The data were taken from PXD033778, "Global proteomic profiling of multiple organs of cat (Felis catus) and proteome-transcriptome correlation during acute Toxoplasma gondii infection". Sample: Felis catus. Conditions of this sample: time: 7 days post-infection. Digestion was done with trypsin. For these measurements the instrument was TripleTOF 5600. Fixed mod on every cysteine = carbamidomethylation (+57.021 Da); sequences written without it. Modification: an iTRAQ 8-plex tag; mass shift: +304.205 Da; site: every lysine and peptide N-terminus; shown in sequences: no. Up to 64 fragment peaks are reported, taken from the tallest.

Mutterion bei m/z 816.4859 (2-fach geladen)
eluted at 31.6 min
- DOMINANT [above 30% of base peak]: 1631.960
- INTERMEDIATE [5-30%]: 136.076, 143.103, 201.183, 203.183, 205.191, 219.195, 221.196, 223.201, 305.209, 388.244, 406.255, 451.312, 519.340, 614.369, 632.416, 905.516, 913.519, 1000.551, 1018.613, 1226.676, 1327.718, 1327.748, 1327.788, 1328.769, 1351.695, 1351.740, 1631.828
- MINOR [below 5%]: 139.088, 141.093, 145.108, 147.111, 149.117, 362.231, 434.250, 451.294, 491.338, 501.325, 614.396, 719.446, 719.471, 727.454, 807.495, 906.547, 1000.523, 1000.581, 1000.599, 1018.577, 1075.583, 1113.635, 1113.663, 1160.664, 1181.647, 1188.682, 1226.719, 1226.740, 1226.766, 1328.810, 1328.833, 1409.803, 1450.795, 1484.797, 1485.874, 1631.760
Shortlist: {"TLISGELYK": "confident"}
Mass error: -11.2 ppm
Cleavages seen: 7 of 8
Order not shown by the fragments: G5-E6
Annotation:
  136.08 Imm-Y
  305.21 intact tag
  406.26 b1
  451.31 y1
  491.34 a2
  501.33 b2-H2O
  519.34 b2
  614.37 y2
  632.42 b3
  719.45 b4
  727.45 y3
  807.50 prec-H2O^2
  905.52 b6
  913.52 y5
  1000.55 y6
  1000.60 b7-H2O
  1018.61 b7
  1113.64 y7
  1181.65 b8
  1226.72 y8
  1631.96 prec